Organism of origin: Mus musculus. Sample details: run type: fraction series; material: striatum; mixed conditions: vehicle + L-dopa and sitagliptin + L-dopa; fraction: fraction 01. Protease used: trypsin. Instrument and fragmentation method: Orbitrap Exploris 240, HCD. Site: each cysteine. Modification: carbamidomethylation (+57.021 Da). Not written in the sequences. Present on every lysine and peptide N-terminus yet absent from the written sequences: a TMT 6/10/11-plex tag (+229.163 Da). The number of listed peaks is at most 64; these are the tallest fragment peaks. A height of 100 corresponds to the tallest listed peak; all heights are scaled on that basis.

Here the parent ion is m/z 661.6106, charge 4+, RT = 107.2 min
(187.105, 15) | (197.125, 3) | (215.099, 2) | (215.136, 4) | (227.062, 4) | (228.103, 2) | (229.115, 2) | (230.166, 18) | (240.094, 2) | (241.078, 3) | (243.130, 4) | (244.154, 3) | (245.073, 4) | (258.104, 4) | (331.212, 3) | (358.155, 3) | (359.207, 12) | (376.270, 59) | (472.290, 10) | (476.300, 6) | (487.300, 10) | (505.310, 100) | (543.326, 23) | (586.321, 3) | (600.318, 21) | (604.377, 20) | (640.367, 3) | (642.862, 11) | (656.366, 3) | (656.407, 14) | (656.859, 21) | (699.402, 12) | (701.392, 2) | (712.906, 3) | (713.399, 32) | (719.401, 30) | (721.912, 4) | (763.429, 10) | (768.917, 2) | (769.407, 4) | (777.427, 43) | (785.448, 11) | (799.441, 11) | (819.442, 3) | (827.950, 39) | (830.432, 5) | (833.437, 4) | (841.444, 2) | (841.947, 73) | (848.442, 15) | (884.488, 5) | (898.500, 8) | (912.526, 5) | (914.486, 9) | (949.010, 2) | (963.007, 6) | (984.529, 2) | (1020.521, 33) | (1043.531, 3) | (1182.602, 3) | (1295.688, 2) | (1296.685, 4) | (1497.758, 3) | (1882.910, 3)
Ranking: {"ELALEEERLIQELEDVEK": "very strong"}
Mods: only the fixed ones
Chemical formula: C110[13C]8H197N25[15N]2O40
Calculated monoisotopic mass: 2642.4420 Da
Precursor mass error: -10.9 ppm
Backbone bonds with an ion: 17 of 17
Organism: Mus musculus
Observed mass: 2642.413 Da
Peaks accounted for:
187.105,int(DV-CO)
215.099,int(DV)
215.136,int(LE-CO)
227.062,int(ED-H2O)
229.115,int(VE)
230.166,whole tag
240.094,int(QE-H2O)
243.130,int(LE)
244.154,y2-H2O^2+
245.073,int(ED)
258.104,int(QE)
331.212,a1
358.155,int(LED)
359.207,b1
376.270,y1
472.290,b2
487.300,y2-H2O
505.310,y2
543.326,b3
600.318,b8^2+
604.377,y3
656.407,b4
656.859,b9^2+
701.392,y4-H2O
713.399,b10^2+
719.401,y4
768.917,b11-NH3^2+
777.427,b11^2+
785.448,b5
830.432,y5-H2O
833.437,b12-NH3^2+
841.947,b12^2+
848.442,y5
914.486,b6
963.007,b14^2+
1020.521,b15^2+
1043.531,b7
1182.602,b8-NH3
1295.688,b9-NH3
1296.685,b9-NH3 isotope